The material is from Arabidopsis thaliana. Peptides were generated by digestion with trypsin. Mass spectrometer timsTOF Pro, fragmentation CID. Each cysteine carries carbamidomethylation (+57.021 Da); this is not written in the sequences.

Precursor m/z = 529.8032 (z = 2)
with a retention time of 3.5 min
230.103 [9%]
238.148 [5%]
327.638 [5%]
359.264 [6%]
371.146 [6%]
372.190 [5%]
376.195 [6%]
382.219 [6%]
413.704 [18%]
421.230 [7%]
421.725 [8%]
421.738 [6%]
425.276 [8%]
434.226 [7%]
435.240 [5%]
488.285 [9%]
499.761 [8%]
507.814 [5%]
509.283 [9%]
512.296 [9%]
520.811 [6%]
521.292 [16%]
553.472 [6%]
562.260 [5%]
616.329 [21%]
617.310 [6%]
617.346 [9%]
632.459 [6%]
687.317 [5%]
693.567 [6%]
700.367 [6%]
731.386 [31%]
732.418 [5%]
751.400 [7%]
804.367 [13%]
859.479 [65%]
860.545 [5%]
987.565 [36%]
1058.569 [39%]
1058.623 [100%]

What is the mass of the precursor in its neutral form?
It is 1057.592 Da, since (m/z − 1.00728) × 2 gives that value.

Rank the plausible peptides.
AKKNEELAR (highly likely, 90%)

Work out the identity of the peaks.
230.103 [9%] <unassigned>
238.148 [5%] <unassigned>
327.638 [5%] <unassigned>
359.264 [6%] <unassigned>
371.146 [6%] <unassigned>
372.190 [5%] <internal-KNE>
376.195 [6%] <unassigned>
382.219 [6%] <unassigned>
413.704 [18%] <unassigned>
421.230 [7%] <y7-H2O++>
421.725 [8%] <y7-NH3++>
421.738 [6%] <unassigned>
425.276 [8%] <unassigned>
434.226 [7%] <b8-NH3++>
435.240 [5%] <unassigned>
488.285 [9%] <y4>
499.761 [8%] <unassigned>
507.814 [5%] <unassigned>
509.283 [9%] <unassigned>
512.296 [9%] <unassigned>
520.811 [6%] <unassigned>
521.292 [16%] <prec-NH3++>
553.472 [6%] <unassigned>
562.260 [5%] <unassigned>
616.329 [21%] <unassigned>
617.310 [6%] <unassigned>
617.346 [9%] <unassigned>
632.459 [6%] <unassigned>
687.317 [5%] <unassigned>
693.567 [6%] <unassigned>
700.367 [6%] <b6>
731.386 [31%] <unassigned>
732.418 [5%] <unassigned>
751.400 [7%] <unassigned>
804.367 [13%] <unassigned>
859.479 [65%] <y7>
860.545 [5%] <unassigned>
987.565 [36%] <y8>
1058.569 [39%] <unassigned>
1058.623 [100%] <unassigned>

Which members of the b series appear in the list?
b6.

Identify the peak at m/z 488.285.
m/z 488.285 = y4; the last 4 residues (ELAR), charge 1+.